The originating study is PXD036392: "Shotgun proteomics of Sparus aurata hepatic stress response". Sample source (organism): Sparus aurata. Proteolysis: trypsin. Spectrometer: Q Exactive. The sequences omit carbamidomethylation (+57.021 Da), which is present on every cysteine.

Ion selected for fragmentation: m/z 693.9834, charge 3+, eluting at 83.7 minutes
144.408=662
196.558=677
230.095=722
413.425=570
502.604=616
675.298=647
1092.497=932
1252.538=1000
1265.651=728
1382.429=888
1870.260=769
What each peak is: 675.30: y12^2, 1092.50: y10, 1252.54: y11
Possible sequences:
1. VLCQMVPCGSEEVDESIK [0.60]
Neutral mass: 2078.928 Da